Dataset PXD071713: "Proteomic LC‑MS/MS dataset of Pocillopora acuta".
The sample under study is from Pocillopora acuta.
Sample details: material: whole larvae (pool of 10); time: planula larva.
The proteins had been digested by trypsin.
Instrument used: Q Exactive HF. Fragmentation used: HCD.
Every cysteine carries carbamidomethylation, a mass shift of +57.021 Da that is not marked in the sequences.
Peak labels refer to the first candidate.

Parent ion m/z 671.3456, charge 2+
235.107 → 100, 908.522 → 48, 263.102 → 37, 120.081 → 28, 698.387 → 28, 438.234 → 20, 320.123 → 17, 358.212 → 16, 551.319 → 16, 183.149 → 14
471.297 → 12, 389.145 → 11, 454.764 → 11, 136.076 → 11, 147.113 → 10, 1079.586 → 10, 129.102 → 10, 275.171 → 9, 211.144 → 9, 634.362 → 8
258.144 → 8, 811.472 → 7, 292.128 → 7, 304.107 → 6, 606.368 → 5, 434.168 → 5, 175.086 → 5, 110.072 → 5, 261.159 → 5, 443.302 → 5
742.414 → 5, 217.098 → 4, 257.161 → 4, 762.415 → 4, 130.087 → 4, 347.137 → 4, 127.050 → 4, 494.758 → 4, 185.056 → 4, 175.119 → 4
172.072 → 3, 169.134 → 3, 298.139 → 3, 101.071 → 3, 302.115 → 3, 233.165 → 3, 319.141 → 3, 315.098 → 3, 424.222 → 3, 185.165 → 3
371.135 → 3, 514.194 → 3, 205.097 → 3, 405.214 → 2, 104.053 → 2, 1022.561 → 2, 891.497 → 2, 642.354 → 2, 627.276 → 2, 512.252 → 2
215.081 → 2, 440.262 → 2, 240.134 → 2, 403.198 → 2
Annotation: {"y1 +K": 147.113, "y2 +Q": 275.171, "y3 +Y": 438.234, "y4 +L": 551.319, "y5 +F": 698.387, "y6 +I": 811.472, "y7 +P": 908.522, "y7^2": 454.764, "y8 +N": 1022.561, "y9 +G": 1079.586, "b2 +DF": 263.102, "b3 +G": 320.123, "b4 +N": 434.168, "y1-H2O": 129.102, "y1-NH3": 130.087, "y2-H2O": 257.161, "y2-NH3": 258.144, "y7-NH3": 891.497, "b3-H2O": 302.115, "b5-NH3": 514.194, "b6-NH3": 627.276, "a2": 235.107, "a3": 292.128, "int. GN": 172.072, "int. PI-CO": 183.149, "int. FG": 205.097, "int. PI": 211.144, "int. IF-CO": 233.165, "int. IF": 261.159, "int. FGN": 319.141, "int. PIF": 358.212, "int. LYQ": 405.214, "int. FLY": 424.222, "int. PIFL": 471.297, "int. PIFLY": 634.362, "int. PIFLYQ": 762.415, "immonium Q": 101.071, "immonium F": 120.081, "immonium Y": 136.076}
Putative peptide: DFGNPIFLYQK (0.99)
Molecular formula: C65H92N14O17
Calculated monoisotopic mass: 1340.6765 Da
Mass error: +0.1 ppm
Intensity explained: 84%
Backbone bonds with an ion: 9 of 10
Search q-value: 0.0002
Source protein: Peroxidase (PMEA_00003783, A0AAU9WDK4)
Stretches of unproven order: D1-F2